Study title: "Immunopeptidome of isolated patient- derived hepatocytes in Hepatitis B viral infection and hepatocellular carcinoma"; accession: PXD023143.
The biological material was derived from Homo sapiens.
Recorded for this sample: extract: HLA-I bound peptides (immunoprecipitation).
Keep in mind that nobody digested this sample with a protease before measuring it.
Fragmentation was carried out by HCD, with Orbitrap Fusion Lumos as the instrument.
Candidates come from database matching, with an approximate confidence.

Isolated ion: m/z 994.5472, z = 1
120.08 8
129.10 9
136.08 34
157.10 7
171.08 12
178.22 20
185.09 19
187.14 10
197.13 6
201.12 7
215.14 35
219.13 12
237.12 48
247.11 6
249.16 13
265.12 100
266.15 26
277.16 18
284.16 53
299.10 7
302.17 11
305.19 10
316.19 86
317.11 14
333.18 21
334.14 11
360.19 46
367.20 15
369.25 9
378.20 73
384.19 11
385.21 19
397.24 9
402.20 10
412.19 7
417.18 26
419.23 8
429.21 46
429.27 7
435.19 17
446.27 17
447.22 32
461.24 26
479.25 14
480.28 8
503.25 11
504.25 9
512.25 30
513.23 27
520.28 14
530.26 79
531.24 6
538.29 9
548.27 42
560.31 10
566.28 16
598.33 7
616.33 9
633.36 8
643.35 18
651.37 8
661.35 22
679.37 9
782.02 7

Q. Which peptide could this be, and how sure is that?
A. TYLTSIPSL
Posterior probability: 99%
Other contenders: none

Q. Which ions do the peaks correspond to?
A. 136.08 = Y immonium, 201.12 = y2-18, 219.13 = y2, 237.12 = a2, 265.12 = b2, 284.16 = internal LTS-18, 302.17 = internal LTS, 316.19 = y3, 378.20 = b3, 385.21 = internal SIPS, 429.27 = y4, 461.24 = b4-18, 479.25 = b4, 538.29 = a5, 548.27 = b5-18, 566.28 = b5, 651.37 = a6, 661.35 = b6-18, 679.37 = b6

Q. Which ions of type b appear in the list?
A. b2, b3, b4, b5 and b6.

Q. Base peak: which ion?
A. m/z 265.12 corresponds to b2, i.e. the first 2 residues (TY), charge 1+.

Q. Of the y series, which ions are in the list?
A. y2, y3 and y4.